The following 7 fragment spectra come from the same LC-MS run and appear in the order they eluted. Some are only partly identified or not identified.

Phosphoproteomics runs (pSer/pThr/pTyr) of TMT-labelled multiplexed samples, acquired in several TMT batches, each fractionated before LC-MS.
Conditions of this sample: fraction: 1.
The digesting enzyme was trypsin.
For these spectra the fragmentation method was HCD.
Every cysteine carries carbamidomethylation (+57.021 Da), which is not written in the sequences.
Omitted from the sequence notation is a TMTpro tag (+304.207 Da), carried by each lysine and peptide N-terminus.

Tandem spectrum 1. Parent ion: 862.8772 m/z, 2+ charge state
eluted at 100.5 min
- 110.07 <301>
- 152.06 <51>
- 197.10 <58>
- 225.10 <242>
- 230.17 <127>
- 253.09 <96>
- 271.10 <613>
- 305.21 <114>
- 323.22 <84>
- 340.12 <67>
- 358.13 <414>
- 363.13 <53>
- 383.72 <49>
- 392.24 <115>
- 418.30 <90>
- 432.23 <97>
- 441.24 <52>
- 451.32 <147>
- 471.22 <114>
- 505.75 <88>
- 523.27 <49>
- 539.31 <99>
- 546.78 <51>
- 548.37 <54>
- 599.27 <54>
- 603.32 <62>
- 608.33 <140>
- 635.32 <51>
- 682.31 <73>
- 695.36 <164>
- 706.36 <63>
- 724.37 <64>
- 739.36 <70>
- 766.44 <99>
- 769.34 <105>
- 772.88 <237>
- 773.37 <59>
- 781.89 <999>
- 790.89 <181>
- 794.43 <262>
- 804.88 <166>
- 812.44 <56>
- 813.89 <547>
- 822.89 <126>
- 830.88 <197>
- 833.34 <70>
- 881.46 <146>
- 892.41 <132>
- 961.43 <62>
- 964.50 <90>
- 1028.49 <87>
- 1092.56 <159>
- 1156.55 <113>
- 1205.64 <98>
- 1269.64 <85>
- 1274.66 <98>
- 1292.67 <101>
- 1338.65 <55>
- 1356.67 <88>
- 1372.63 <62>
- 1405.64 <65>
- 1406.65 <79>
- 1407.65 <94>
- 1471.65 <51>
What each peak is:
y2+	271.10
y3+	358.13
y4+	471.22
y5+	599.27
y7+	833.34
b1+	392.24
b2+	539.31
b5+	892.41
y2-H2O+	253.09
y3-H2O+	340.12
y6-CH4SO+	682.31
y7-CH4SO+	769.34
b3-H3PO4+	608.33
b4-H3PO4+	695.36
b5-H3PO4+	794.43
b6-H3PO4+	881.46
b6-H2O+	961.43
b7-H3PO4+	1028.49
b8-H3PO4+	1156.55
b9-H3PO4+	1269.64
b10-H3PO4+	1356.67
p-H3PO4++	813.89
p-CH4SO++	830.88
SH-CO internal	197.10
SH internal	225.10
SM[Oxidation]Q internal	363.13
immonium H	110.07
tag ion	305.21
Hits: {"SFS[Phospho]SVSM[Oxidation]QLSHD": 0.85, "SFSS[Phospho]VSM[Oxidation]QLSHD": 0.15}
Formula: C63[13C]7H111N16[15N]2O28PS; Theoretical neutral mass: 1723.7449 Da; Mass error: -2.9 ppm

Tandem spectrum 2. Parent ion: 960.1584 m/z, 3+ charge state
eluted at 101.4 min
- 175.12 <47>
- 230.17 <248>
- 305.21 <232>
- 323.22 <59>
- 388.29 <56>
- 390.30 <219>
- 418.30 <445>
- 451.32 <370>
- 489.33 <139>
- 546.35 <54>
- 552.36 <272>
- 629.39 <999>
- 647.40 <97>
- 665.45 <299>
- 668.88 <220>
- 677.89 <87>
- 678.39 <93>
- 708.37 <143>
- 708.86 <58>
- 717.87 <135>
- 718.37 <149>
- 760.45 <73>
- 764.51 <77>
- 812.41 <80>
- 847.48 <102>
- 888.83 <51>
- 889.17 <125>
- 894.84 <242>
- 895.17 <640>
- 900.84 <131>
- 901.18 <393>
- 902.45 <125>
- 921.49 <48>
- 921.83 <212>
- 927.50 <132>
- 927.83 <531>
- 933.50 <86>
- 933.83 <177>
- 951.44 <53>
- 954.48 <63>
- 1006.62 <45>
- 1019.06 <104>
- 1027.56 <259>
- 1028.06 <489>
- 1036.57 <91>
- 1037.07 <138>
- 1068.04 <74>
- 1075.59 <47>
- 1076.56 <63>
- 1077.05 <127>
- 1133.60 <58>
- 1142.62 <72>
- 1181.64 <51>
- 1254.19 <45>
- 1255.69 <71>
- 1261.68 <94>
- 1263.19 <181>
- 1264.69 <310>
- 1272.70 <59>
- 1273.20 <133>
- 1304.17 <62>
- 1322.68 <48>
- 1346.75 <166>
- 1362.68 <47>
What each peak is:
y1+	451.32
y2+	552.36
y3+	665.45
y4+	764.51
y6+	1006.62
y9+	1346.75
y17++	1076.56
b1+	418.30
b2+	489.33
b3+	546.35
y17-H3PO4++	1027.56
y17-NH3++	1068.04
b4-H3PO4+	629.39
b12-H3PO4++	717.87
a1+	390.30
p-H3PO4+++	927.50
p-NH3+++	954.48
tag ion	305.21
b12-H3PO4++ 13C	718.37
y17-H3PO4++ 13C	1028.06
Hits: {"IAGT[Phospho]PGTGGRLS[Phospho]PENNQVLTK": 0.80, "IAGTPGT[Phospho]GGRLS[Phospho]PENNQVLTK": 0.10, "IAGT[Phospho]PGT[Phospho]GGRLSPENNQVLTK": 0.10}

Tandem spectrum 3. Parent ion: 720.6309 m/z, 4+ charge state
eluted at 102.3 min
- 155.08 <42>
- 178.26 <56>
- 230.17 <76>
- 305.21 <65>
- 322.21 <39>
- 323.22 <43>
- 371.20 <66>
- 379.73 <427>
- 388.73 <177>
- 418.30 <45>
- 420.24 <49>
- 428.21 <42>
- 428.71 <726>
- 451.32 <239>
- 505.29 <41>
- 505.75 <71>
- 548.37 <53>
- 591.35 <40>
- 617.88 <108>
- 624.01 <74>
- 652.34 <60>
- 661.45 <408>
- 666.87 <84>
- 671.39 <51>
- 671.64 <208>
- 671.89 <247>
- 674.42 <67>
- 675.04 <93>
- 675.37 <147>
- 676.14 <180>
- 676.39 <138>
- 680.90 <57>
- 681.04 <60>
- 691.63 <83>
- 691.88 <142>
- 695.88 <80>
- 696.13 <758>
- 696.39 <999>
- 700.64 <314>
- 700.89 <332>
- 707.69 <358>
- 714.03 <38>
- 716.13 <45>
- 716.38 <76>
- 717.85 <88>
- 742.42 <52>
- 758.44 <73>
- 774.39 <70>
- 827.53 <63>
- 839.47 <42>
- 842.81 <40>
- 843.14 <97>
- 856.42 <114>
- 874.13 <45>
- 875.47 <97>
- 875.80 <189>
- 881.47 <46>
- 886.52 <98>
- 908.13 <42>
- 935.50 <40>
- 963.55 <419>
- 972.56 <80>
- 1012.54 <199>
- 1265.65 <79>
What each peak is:
y1+	451.32
y3+	661.45
y9++	666.87
y14++	935.50
y14+++	624.01
y16++	1012.54
y16+++	675.37
b1+	418.30
b3++	371.20
b4+	856.42
b4++	428.71
b6++	505.75
b10++	717.85
b11++	774.39
b15+++	652.34
y5-H3PO4+	827.53
y9-H3PO4++	617.88
y10-H3PO4++	674.42
y14-H3PO4++	886.52
y16-H3PO4++	963.55
b3-H3PO4++	322.21
b4-H3PO4+	758.44
b4-H3PO4++	379.73
b7-H3PO4++	505.29
p-H3PO4++++	696.13
p-H2O++++	716.13
p-NH3++++	716.38
PG internal	155.08
tag ion	305.21
p-H3PO4++++ 13C	696.39
Hits: {"LRS[Phospho]DPGPPTEIPGPRPS[Phospho]PLK": 0.98}
Formula: C110[13C]14H207N29[15N]4O40P2; Theoretical neutral mass: 2878.5004 Da; Mass error: -2.1 ppm

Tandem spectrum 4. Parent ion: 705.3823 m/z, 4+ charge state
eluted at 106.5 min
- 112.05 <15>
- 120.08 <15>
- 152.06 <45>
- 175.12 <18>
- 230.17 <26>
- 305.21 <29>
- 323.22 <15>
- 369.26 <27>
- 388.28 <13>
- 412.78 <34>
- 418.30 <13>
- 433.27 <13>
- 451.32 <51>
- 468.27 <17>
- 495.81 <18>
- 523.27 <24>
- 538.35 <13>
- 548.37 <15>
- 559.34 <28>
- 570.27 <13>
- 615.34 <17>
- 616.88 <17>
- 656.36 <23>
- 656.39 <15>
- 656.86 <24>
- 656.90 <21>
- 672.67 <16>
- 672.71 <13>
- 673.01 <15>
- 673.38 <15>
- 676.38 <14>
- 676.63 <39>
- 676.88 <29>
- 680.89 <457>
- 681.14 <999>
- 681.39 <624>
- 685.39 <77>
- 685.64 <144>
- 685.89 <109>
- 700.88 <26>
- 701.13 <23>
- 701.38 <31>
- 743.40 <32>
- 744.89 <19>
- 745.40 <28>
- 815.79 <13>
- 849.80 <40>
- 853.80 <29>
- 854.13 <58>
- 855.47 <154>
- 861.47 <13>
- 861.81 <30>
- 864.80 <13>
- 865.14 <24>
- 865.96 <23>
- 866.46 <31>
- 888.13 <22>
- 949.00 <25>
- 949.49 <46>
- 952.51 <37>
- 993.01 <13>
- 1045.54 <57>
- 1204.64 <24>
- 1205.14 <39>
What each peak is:
y1+	175.12
y10+	1045.54
y10++	523.27
y13++	701.38
y14++	744.89
y16++	865.96
b1++	369.26
b2++	412.78
y18-H3PO4++	949.00
b4-H3PO4++	495.81
b6-H3PO4++	616.88
b6-H2O++	656.86
p-H3PO4++++	680.89
p-H2O++++	700.88
p-NH3++++	701.13
immonium F	120.08
tag ion	305.21
p-H3PO4++++ 13C	681.14
p-H3PO4++++ 13C2	681.39
y14++ 13C	745.40
y16++ 13C	866.46
y18-H3PO4++ 13C	949.49
Hits: {"KSPS[Phospho]LESLSRPPSLGFGNTR": 0.45, "KS[Phospho]PSLESLSRPPSLGFGNTR": 0.15, "something unlisted": 0.40}

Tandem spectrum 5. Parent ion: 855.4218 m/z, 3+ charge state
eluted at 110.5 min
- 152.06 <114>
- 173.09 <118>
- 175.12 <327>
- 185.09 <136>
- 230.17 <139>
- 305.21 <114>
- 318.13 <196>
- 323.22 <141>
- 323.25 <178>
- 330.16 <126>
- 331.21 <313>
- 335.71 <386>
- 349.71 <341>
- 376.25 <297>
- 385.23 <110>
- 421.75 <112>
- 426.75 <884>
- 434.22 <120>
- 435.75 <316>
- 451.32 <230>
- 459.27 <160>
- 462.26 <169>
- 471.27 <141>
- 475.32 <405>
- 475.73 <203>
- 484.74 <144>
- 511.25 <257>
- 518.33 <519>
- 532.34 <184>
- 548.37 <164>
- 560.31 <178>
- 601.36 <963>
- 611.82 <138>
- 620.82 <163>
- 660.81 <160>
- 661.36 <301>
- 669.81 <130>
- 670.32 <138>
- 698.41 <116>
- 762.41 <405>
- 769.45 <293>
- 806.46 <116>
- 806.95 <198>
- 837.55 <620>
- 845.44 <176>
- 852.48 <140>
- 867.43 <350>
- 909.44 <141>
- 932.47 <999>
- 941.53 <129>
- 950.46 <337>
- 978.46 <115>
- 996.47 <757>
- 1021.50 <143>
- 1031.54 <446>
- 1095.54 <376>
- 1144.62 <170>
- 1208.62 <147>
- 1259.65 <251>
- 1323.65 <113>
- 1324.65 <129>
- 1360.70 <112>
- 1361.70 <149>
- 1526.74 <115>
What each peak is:
y1+	175.12
y3+	331.21
y4+	459.27
y5+	560.31
y6+	661.36
y7+	762.41
y8+	909.44
y9+	996.47
y10+	1095.54
y11+	1208.62
y12+	1323.65
b1+	376.25
b2+	475.32
b3+	532.34
b6+	867.43
y8-CH4SO+	845.44
y9-CH4SO+	932.47
y9-H2O+	978.46
y10-CH4SO+	1031.54
y11-CH4SO+	1144.62
y12-CH4SO+	1259.65
y13-CH4SO+	1360.70
b4-H3PO4+	601.36
b5-H3PO4+	698.41
b6-H3PO4+	769.45
b7-H2O+	950.46
b8-H3PO4+	941.53
b8-H2O+	1021.50
AT internal	173.09
TTD internal	318.13
TDL internal	330.16
tag ion	305.21
y12+ 13C	1324.65
y13-CH4SO+ 13C	1361.70
Hits: {"AVGS[Phospho]PATATTDLVSM[Oxidation]TTTQGVR": 0.99}
Formula: C97[13C]7H180N27[15N]2O41PS; Theoretical neutral mass: 2563.2525 Da; Mass error: -3.5 ppm

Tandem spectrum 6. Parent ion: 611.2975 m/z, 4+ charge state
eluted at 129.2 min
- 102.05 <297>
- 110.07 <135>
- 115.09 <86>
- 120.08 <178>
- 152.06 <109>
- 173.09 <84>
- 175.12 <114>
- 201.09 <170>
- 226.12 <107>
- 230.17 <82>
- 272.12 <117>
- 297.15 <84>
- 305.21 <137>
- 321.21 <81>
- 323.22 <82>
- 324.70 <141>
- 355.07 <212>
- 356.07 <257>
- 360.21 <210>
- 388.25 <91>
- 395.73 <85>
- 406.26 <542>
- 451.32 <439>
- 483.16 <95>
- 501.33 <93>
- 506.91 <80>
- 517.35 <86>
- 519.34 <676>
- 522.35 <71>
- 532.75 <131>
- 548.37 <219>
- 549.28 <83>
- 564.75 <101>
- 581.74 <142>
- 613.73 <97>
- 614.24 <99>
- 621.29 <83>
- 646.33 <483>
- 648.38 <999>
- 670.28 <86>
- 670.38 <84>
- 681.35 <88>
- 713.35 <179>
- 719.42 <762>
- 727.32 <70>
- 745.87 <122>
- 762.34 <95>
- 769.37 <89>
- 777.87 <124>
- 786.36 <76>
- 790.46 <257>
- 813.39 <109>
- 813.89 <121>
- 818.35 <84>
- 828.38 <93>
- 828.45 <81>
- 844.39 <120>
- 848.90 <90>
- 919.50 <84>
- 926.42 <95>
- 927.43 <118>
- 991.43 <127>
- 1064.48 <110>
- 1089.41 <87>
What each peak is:
y1+	175.12
y4+	549.28
y5+	646.33
y8+	1089.41
y9++	613.73
y10++	670.28
y12++	762.34
b1+	406.26
b2+	519.34
b3+	648.38
b4+	719.42
b5+	790.46
b6+	919.50
y7-H3PO4+	844.39
y8-H3PO4+	991.43
y9-H3PO4++	564.75
y9-CH4SO++	581.74
y10-H3PO4++	621.29
y12-H3PO4++	713.35
y13-H3PO4++	777.87
y14-H3PO4++	813.39
y15-H3PO4++	848.90
b2-H2O+	501.33
EA-CO internal	173.09
EA internal	201.09
EAA internal	272.12
immonium E	102.05
immonium H	110.07
tag ion	305.21
y9++ 13C	614.24
y14-H3PO4++ 13C	813.89
Hits: {"TIEAAEALLHM[Oxidation]ES[Phospho]PTCLR": 0.98}
Formula: C94[13C]7H170N25[15N]2O36PS2; Theoretical neutral mass: 2441.1656 Da; Mass error: -1.9 ppm

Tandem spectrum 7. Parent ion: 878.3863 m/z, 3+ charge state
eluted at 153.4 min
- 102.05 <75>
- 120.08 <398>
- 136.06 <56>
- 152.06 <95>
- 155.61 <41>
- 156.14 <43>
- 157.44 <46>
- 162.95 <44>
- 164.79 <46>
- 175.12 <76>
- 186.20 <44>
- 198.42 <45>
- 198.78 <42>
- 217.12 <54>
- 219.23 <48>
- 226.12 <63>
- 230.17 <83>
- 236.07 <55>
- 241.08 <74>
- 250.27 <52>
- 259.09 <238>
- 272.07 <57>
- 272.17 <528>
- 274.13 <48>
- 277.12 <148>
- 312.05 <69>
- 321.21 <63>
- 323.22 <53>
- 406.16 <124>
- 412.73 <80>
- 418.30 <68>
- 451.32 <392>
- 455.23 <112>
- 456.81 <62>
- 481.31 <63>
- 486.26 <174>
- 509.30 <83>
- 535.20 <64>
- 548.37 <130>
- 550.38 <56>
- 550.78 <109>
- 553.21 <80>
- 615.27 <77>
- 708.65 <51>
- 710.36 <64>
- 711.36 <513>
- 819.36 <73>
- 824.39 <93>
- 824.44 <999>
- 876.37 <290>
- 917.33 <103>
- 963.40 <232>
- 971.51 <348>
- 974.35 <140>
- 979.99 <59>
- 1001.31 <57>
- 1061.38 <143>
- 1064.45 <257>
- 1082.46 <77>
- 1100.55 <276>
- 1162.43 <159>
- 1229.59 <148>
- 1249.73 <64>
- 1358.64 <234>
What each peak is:
y1+	175.12
y2+	272.17
y5+	553.21
y8+	917.33
y9+	974.35
y10+	1061.38
y11+	1162.43
b2+	509.30
b4+	711.36
b5+	824.44
b6+	971.51
b7+	1100.55
b8+	1229.59
b9+	1358.64
y5-H3PO4+	455.23
y5-H2O+	535.20
y6-H3PO4+	615.27
y8-H3PO4+	819.36
y9-H3PO4+	876.37
y10-H3PO4+	963.40
y11-H3PO4+	1064.45
a2+	481.31
EE-H2O internal	241.08
EE internal	259.09
FE internal	277.12
FEE internal	406.16
immonium E	102.05
immonium F	120.08
Hits: {"GFSDIFEEEITSGGFCGGS[Phospho]PR": 0.98}
Formula: C105[13C]7H167N26[15N]2O41PS; Theoretical neutral mass: 2632.1477 Da; Mass error: -4.0 ppm